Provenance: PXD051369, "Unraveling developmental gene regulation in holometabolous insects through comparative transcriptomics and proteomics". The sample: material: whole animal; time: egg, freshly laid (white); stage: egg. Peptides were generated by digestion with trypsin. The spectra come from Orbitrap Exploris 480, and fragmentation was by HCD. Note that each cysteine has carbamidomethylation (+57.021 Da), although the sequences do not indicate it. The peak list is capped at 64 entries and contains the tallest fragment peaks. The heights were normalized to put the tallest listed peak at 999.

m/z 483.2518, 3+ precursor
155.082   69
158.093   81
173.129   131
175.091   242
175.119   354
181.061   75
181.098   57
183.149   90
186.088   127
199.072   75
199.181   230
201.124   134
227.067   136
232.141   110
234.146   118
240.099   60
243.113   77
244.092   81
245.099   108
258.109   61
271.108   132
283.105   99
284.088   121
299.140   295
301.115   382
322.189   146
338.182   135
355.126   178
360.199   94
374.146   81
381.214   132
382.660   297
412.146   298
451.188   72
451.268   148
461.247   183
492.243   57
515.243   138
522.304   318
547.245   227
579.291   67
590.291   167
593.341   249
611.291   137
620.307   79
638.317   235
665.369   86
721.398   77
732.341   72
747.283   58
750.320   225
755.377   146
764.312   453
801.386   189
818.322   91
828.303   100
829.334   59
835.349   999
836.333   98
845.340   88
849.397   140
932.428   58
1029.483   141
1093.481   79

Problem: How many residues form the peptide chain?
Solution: 12 amino acid residues.

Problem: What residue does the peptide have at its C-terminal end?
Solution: Arginine (R)

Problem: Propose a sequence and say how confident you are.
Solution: LLKPM[Oxidation]VCETGQR (near certain)

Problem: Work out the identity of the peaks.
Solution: y1 175.12 | a2 199.18 | y9++ 547.25 | y6 750.32 | y4 461.25 | y5 590.29 | y9-CH4SO 1029.48 | y7 849.40 | y9-CH4SO++ 515.24 | y10++ 611.29 | y3 360.20 | y1-NH3 158.09 | y9 1093.48 | y10-CH4SO++ 579.29 | y8-CH4SO 932.43

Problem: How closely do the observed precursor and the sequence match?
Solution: Computed m/z 483.2514, giving +0.9 ppm error.

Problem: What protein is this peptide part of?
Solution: Elongation factor Tu (692807, Q2F6A6), residues 410 to 421.

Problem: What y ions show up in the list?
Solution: y1, y3, y4, y5, y6, y7, y9 and y10.